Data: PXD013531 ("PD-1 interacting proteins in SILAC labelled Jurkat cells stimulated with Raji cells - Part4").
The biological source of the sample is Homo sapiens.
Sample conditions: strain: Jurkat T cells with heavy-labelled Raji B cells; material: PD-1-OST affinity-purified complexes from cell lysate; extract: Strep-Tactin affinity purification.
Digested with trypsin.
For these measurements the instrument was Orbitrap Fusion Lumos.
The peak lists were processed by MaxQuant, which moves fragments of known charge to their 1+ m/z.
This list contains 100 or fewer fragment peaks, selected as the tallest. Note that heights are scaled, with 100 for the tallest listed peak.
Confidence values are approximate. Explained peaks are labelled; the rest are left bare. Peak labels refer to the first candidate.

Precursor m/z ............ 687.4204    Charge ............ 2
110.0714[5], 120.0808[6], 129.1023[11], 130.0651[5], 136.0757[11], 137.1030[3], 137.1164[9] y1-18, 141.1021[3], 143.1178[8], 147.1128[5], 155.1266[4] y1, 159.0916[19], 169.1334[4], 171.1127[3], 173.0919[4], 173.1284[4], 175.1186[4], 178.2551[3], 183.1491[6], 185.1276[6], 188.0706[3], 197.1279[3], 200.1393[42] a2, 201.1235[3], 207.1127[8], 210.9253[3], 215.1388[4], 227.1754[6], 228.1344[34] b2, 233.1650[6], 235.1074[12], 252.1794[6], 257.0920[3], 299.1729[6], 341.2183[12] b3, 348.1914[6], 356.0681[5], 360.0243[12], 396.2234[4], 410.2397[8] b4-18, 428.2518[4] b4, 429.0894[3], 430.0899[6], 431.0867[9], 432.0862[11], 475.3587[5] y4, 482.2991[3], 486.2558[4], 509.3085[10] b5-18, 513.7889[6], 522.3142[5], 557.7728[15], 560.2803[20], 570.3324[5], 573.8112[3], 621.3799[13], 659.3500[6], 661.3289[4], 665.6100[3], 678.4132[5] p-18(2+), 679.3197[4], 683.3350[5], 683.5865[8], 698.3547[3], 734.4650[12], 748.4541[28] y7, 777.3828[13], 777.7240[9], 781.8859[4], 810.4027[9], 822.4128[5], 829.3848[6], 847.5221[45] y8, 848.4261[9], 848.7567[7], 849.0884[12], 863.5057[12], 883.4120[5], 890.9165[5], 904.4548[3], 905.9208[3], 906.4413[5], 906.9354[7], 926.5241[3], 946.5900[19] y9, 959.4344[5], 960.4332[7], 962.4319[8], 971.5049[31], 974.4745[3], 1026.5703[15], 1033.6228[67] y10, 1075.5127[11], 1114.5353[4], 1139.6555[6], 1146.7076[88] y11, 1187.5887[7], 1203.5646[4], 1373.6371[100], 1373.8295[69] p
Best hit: NILSVVGTDALK[Label:13C(6)15N(2)]K[Label:13C(6)15N(2)] - 0.99
Modifications: a heavy SILAC label on K12 and a heavy SILAC label on K13 | Theoretical neutral mass: 1372.8261 Da | Error: +0.1 ppm | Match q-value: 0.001 | Protein: U4/U6 small nuclear ribonucleoprotein Prp4 (PRPF4, O43172) | Measured neutral mass: 1372.826 Da | Order not fixed by the main ion series: N1-I2, G7-D9, A10-K12